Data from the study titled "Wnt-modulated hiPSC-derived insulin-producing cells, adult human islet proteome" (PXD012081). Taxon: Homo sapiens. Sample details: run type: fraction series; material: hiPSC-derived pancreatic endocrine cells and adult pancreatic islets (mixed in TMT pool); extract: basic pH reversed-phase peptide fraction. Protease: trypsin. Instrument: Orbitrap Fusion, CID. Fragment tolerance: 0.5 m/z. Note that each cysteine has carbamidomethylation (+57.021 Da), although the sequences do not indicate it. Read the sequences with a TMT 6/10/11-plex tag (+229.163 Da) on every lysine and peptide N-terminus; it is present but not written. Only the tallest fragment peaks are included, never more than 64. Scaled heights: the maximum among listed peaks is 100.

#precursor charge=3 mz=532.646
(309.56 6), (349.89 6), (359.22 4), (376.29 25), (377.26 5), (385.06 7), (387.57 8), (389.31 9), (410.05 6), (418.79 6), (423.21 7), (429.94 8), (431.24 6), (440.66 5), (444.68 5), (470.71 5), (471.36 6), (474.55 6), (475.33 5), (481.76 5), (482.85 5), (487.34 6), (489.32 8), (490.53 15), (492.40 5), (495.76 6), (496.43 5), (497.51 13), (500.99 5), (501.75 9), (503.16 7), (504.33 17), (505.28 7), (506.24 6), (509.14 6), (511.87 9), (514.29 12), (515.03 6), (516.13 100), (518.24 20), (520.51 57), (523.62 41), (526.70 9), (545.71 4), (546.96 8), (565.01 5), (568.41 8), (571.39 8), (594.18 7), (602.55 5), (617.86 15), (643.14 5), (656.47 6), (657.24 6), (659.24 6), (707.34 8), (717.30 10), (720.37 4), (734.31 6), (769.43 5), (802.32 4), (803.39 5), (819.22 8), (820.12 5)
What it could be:
* DVVLYCLQK	90%
Modifications: only the fixed ones
Elemental formula: C67[13C]8H124N14[15N]2O19S
Monoisotopic mass: 1594.9158 Da
Cleavages seen: 5 of 8
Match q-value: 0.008
Protein's organism: Homo sapiens
Neutral mass: 1594.916 Da
Stretches of unproven order: D1-L4
Matched peaks:
- y1, 376.29
- y1 isotope, 377.26
- y4^2, 389.31
- b6^2, 490.53
- y2, 504.33
- y2 isotope, 505.28
- precursor-H2O^3, 526.70
- b4, 656.47